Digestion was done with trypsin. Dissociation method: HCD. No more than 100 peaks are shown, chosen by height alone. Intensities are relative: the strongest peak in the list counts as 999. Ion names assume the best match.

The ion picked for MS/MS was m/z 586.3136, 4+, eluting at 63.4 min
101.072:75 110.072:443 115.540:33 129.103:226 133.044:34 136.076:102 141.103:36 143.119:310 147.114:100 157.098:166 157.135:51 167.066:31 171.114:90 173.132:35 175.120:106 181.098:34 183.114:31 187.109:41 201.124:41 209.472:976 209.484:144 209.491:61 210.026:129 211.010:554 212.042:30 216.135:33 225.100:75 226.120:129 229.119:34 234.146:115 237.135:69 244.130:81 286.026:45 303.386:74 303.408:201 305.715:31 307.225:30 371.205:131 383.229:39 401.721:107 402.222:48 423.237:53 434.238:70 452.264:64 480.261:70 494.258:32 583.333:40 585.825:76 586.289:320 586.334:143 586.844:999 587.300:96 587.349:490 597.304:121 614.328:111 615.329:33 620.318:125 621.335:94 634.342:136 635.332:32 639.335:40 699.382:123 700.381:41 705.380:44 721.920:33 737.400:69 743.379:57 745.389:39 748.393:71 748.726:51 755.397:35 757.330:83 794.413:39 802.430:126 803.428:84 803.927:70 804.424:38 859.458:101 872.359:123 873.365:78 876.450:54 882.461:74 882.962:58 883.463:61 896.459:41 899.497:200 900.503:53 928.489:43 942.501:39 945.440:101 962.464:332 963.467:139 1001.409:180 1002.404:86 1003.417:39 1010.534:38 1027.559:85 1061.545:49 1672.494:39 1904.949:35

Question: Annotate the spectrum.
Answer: 147.114 y1 +K; 234.146 y2 +S; 371.205 y3 +H; 699.382 y6 +TQV; 899.497 y8 +SI; 1027.559 y9 +Q; 882.461 y17(2+); 748.393 y22(3+); 157.098 b2 +VG; 244.130 b3 +S; 737.400 b8; 452.264 y4-H2O; 1010.534 y9-NH3; 794.413 y15-H2O(2+); 226.120 b3-H2O; 129.103 a2; 216.135 a3; 423.237 int SVVH; 101.072 Imm-Q; 110.072 Imm-H; 700.381 y6 isotope; 748.726 y22(3+) isotope; 882.962 y17(2+) isotope; 883.463 y17(2+) 2nd isotope; 900.503 y8 isotope

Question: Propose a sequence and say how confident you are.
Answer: VGSVVHSAPSAVSHQSITQVHSK
Conf.: 0.99

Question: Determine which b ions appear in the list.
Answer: b2, b3 and b8.

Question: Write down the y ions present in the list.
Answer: y1, y2, y3, y6, y8, y9, y17 and y22.

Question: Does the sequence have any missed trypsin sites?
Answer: None were missed.

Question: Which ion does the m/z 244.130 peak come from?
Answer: You are looking at b3 at m/z 244.130, which corresponds to the first 3 residues (VGS), charge 1+.